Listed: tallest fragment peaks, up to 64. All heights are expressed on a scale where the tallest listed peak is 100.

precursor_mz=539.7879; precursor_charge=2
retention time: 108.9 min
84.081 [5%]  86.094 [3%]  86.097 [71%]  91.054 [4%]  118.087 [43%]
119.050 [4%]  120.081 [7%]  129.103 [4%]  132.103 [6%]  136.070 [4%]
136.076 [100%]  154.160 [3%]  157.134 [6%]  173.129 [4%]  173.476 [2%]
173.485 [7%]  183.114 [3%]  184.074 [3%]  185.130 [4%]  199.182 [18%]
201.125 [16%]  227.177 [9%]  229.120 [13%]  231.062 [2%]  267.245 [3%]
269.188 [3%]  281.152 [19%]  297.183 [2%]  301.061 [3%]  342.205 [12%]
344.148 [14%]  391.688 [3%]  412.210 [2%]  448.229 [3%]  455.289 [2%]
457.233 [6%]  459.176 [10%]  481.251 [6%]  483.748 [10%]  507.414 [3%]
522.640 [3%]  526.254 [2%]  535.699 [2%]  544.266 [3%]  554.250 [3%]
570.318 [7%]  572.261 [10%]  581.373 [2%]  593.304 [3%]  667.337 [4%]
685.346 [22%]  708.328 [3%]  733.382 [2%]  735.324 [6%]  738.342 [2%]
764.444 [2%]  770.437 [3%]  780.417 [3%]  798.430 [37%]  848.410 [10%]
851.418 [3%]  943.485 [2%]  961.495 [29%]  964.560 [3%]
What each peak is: [(86.097, "L/I immonium"), (118.087, "y1"), (136.076, "Y immonium"), (199.182, "a2"), (201.125, "internal-ID-CO"), (227.177, "b2"), (229.120, "internal-ID"), (231.062, "internal-DD"), (281.152, "y2"), (342.205, "b3"), (344.148, "internal-DLD"), (455.289, "b4"), (457.233, "internal-IDLD"), (459.176, "internal-DLDD"), (570.318, "b5"), (667.337, "b6-H2O"), (685.346, "b6"), (770.437, "a7"), (780.417, "b7-H2O"), (798.430, "b7"), (943.485, "b8-H2O"), (961.495, "b8")]
Proposed peptides: {"LIDLDDLYV": "99%"}
Precursor error: +1.7 ppm
Bond coverage: 7 of 8
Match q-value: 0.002
Protein: THO complex subunit 2 (THOC2, Q8NI27)
Protein positions: 278-286
Residues the ladder does not order: none

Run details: The sample under study is from Homo sapiens. Experimental condition: run type: fraction series; strain: SK-N-MC expressing HLA-A*02:01; material: cells; health: Ewing sarcoma; treatment: interferon gamma; dose: 100 IU/mL; time: 24 h; extract: HLA class I peptides (bb7.2 immunoprecipitation); fraction: 6. Was there a digestion step? No, the peptides were measured without protease treatment. Tandem mass spectra were obtained on Orbitrap Fusion by means of HCD fragmentation.